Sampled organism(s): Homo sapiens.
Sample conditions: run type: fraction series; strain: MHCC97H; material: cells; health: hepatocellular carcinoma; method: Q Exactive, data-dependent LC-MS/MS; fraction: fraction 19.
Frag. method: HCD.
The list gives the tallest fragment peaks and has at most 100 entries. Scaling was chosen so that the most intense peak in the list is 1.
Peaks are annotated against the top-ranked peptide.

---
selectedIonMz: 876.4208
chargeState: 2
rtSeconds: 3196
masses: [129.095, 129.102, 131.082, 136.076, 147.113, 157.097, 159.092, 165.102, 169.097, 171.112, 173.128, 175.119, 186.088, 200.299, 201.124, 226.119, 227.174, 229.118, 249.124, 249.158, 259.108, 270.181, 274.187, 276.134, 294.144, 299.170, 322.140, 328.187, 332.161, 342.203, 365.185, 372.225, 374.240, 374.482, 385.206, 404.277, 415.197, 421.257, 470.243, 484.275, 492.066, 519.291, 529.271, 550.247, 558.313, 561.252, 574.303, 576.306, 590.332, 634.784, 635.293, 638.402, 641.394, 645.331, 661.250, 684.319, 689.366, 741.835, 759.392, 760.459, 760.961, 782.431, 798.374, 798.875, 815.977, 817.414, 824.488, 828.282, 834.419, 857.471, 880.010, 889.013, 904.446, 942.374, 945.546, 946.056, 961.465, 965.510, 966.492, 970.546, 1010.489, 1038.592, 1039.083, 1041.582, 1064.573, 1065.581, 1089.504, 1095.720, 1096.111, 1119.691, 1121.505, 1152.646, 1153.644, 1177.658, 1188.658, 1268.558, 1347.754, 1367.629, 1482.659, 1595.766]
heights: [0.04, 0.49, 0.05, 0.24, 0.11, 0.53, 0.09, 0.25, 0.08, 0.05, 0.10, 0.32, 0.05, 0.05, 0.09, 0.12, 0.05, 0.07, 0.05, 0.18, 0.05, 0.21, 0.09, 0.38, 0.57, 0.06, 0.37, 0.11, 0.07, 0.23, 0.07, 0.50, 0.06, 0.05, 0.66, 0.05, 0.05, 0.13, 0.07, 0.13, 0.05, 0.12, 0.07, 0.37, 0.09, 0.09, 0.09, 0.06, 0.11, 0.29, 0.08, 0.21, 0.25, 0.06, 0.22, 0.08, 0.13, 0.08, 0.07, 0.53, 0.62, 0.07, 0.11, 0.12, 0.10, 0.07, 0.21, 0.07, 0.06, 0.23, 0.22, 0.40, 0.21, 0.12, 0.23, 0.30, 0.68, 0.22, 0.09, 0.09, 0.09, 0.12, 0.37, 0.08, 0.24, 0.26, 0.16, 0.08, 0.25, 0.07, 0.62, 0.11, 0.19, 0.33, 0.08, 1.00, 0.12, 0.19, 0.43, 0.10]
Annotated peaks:
| m/z | ion |
|---|---|
| 1268.558 | y(10)+ |
| 961.465 | y(8)+ |
| 385.206 | b(3)+ |
| 1121.505 | y(9)+ |
| 157.097 | b(1)+ |
| 129.102 | a(1)+ |
| 1482.659 | y(12)+ |
| 175.119 | y(1)+ |
| 634.784 | y(10)++ |
| 270.181 | b(2)+ |
| 904.446 | y(7)+ |
| 1367.629 | y(11)+ |
| 421.257 | y(3)+ |
| 484.275 | b(4)+ |
| 798.875 | y(13)++ isotope |
| 798.374 | y(13)++ |
| 328.187 | int(LDV) |
| 558.313 | y(4)+ |
| 274.187 | y(2)+ |
| 561.252 | y(9)++ |
| 684.319 | y(11)++ |
| 741.835 | y(12)++ |
| 817.414 | y(6)+ |
Top candidate: [Carbamyl]-ILDVFC[Carbamidomethyl]GSQMHFVR
Probability correct: 99%
Mods: carbamylation on the N-terminus and carbamidomethylation on C6 | Calculated monoisotopic mass: 1750.8283 Da | Share of listed intensity explained: 35% | Bond coverage: 12 of 13 | Source protein: Glucose-6-phosphate 1-dehydrogenase (G6PD, P11413) | Protein positions: 441-454 | Protein's organism: Homo sapiens | Precursor neutral mass: 1750.827 Da | Order not fixed by the main ion series: Q9-M10